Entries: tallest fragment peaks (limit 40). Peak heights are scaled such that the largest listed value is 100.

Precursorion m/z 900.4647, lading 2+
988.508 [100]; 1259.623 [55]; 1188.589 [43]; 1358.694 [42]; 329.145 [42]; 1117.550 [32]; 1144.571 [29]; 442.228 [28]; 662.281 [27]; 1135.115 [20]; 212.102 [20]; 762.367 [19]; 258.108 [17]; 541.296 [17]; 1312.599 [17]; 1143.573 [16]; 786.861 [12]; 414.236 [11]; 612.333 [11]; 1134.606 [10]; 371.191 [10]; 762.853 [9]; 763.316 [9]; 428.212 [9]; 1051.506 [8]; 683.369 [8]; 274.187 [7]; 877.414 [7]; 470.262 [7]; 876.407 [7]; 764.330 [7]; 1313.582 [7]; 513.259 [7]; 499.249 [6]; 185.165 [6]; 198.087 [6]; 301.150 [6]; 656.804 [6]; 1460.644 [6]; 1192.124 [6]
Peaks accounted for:
274.187  y(2)
988.508  y(8)
1117.550  y(9)
1188.589  y(10)
1259.623  y(11)
1358.694  y(12)
258.108  b(3)
329.145  b(4)
442.228  b(5)
541.296  b(6)
612.333  b(7)
683.369  b(8)
301.150  a(4)
414.236  a(5)
371.191  internal ADAI
Assignment: AADAIVAAEPEPVEYVR [99%]
Modifications: none
Molecular formula: C80H126N20O27
Mass error: +2.6 ppm
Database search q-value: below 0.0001
Precursor neutral mass: 1798.915 Da
Order taken from the database: A1-D3, P10-Y15, V16-R17

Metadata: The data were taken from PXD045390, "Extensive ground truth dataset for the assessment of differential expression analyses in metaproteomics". The proteins had been digested by trypsin. MS instrument: Orbitrap Exploris 480 | fragmentation: HCD.